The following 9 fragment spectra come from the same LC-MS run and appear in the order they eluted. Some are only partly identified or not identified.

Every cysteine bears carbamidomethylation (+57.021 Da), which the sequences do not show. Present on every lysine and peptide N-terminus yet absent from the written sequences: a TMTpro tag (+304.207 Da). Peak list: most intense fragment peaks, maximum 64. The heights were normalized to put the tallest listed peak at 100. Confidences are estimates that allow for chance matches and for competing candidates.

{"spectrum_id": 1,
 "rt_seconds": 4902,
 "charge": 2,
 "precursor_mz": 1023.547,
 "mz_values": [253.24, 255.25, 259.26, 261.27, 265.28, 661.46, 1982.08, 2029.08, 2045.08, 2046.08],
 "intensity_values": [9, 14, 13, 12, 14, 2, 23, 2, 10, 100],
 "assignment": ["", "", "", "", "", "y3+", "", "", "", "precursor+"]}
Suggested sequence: AGLNCSTETM[Oxidation]PIK
Assignment confidence: uncertain

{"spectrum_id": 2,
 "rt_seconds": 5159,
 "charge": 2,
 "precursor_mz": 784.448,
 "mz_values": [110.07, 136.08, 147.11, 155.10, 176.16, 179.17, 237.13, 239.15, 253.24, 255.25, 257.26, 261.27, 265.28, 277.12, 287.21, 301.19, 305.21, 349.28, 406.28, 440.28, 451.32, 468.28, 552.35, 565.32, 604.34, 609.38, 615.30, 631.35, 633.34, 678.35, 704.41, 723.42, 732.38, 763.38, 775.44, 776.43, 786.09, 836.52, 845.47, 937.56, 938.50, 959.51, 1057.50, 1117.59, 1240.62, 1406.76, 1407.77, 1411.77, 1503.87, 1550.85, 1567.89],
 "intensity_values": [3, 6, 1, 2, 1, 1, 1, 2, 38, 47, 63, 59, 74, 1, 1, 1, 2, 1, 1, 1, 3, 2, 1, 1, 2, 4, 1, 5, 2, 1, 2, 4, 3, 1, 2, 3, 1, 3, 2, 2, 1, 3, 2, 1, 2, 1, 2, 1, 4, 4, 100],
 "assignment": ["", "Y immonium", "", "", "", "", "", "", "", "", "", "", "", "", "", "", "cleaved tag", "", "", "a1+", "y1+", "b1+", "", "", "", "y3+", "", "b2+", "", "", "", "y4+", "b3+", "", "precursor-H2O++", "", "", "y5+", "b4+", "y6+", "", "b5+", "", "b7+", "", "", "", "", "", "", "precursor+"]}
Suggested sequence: YYTLNGTK
Assignment confidence: probable

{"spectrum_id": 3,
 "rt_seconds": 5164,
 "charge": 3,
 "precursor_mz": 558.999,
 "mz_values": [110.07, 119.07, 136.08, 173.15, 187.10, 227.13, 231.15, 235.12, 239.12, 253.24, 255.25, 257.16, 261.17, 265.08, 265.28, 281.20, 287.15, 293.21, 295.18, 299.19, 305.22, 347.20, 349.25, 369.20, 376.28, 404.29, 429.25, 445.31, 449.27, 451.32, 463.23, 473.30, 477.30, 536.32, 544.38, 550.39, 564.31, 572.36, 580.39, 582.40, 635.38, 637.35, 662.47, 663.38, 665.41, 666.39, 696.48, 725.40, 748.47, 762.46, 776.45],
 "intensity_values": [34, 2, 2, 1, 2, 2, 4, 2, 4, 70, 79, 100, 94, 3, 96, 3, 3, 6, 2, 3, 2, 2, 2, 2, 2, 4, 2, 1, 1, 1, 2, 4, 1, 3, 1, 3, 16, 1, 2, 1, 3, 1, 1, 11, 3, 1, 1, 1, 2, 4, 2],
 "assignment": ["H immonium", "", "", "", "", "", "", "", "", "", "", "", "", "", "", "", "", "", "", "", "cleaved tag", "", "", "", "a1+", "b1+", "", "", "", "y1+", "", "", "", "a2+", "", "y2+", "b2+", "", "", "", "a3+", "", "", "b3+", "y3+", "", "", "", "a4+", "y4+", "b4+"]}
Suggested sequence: VCVLHPDVK
Assignment confidence: probable

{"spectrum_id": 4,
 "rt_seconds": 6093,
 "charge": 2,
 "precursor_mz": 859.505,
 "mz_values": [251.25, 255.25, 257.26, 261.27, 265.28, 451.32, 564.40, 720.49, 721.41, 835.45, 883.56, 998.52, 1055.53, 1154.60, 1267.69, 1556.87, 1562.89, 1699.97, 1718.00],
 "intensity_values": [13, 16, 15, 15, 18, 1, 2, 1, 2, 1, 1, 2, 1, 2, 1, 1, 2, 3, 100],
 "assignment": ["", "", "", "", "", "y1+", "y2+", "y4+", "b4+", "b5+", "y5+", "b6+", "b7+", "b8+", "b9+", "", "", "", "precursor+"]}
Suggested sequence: SLSENYGVLK
Assignment confidence: probable

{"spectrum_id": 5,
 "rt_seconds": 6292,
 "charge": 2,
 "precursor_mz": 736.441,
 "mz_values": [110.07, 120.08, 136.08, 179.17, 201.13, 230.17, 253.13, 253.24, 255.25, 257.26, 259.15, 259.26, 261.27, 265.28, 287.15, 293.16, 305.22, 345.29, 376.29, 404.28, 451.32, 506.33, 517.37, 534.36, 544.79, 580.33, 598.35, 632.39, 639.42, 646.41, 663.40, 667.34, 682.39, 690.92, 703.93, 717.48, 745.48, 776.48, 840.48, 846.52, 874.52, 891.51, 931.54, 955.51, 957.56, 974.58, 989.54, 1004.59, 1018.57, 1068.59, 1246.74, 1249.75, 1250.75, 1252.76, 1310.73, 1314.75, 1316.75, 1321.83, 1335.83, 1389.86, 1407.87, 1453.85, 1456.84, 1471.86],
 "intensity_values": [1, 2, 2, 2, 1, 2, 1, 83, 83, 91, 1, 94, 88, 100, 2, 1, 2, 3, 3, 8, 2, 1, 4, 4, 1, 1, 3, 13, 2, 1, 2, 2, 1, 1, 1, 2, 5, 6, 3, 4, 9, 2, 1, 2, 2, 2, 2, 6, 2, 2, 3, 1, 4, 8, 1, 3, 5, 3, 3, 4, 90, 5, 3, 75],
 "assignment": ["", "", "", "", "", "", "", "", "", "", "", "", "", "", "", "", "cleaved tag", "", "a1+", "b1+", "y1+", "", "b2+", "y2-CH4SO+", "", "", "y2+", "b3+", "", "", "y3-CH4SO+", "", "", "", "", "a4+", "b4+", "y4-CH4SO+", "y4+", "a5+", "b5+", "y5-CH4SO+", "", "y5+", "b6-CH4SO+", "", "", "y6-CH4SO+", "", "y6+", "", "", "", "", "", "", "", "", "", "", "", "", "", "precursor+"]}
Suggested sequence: VLDLEM[Oxidation]K
Assignment confidence: probable

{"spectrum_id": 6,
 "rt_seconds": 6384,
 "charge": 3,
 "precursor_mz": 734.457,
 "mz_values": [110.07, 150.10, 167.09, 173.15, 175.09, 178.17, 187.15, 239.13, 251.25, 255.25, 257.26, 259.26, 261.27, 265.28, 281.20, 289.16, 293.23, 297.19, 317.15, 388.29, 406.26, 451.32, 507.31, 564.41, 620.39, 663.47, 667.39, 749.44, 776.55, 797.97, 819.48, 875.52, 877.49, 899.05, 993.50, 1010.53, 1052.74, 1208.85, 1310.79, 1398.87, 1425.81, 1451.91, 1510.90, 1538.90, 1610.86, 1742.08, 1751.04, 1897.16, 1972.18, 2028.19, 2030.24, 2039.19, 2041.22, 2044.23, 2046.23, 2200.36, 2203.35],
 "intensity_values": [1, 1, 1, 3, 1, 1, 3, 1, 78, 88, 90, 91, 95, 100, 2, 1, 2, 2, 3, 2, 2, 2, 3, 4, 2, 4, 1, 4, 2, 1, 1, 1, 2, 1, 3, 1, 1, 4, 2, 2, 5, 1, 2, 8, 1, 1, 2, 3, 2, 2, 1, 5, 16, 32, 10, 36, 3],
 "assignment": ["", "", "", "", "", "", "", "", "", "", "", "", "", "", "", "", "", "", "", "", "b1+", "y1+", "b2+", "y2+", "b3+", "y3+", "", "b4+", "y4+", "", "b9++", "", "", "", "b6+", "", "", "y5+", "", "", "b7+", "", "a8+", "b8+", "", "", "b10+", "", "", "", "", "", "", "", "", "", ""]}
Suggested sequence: TTIEEDKIVLK
Assignment confidence: probable

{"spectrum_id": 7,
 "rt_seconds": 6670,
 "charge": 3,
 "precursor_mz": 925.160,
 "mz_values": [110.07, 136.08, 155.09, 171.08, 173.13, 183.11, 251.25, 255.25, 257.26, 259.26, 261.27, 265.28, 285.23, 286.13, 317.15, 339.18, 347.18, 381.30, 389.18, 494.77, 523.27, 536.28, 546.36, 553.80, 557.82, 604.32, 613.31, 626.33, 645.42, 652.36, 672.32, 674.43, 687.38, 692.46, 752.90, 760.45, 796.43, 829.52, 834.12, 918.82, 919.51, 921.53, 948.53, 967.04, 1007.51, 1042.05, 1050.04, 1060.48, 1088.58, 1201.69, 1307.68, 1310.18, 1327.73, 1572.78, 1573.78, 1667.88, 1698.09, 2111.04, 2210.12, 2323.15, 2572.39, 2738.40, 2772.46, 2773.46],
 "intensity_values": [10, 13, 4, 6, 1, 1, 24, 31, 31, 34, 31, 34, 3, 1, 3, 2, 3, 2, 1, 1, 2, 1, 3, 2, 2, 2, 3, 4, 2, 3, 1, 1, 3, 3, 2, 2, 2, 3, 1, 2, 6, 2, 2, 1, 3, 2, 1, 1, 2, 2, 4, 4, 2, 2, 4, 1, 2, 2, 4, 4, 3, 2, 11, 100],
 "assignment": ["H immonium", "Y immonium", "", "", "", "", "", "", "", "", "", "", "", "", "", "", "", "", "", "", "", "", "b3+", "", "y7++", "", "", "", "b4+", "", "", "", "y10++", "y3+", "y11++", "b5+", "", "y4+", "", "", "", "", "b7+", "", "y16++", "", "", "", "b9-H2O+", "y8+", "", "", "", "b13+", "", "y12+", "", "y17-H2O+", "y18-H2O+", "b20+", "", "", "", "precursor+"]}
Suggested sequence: AVAVDSTGTYMATSGLDHQLK
Assignment confidence: probable

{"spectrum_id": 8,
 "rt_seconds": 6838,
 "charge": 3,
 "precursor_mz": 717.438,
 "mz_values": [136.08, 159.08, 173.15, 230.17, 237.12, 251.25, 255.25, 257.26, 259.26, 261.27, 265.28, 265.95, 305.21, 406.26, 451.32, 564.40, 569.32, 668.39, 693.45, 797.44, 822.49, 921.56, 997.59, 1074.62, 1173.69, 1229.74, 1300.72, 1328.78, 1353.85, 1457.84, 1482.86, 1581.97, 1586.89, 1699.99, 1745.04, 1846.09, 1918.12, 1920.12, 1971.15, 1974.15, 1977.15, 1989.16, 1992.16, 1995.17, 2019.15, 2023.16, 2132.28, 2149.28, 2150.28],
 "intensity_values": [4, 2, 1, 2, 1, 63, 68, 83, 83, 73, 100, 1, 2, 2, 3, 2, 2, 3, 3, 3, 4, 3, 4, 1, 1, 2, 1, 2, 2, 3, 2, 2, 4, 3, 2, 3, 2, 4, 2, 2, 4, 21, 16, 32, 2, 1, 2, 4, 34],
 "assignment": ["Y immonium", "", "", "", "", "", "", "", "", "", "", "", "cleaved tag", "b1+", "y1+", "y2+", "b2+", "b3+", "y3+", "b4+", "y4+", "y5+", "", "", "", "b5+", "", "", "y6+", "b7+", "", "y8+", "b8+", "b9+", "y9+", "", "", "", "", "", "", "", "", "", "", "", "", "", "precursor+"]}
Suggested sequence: TYVEKVEELK
Assignment confidence: probable

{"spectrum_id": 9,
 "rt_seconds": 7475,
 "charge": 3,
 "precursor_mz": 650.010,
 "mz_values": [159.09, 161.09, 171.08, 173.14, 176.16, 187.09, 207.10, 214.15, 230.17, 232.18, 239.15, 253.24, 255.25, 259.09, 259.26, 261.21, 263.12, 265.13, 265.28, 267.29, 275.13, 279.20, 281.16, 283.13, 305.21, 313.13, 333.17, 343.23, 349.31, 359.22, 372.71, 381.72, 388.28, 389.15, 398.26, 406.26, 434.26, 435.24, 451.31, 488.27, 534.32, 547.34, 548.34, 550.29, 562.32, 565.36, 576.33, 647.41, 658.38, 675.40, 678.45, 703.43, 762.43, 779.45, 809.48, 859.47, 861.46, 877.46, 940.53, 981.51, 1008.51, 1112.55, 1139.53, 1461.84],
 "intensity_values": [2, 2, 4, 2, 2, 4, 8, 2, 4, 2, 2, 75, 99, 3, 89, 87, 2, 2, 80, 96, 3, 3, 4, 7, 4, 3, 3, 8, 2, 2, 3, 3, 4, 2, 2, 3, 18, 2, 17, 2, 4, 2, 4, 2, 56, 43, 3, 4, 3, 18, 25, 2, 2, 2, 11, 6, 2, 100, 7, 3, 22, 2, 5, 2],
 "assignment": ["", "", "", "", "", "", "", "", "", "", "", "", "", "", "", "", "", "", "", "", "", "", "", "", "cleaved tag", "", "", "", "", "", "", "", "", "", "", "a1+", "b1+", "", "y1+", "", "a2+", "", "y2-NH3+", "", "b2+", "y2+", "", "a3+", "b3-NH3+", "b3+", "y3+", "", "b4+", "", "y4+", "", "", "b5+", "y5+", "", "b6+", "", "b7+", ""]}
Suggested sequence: EQLSDMMMINK
Assignment confidence: secure

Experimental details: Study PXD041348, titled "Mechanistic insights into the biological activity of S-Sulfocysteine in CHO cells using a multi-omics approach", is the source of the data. The origin of the sample is Cricetulus griseus. Protease used: trypsin. Mass spectrometer used: timsTOF Pro.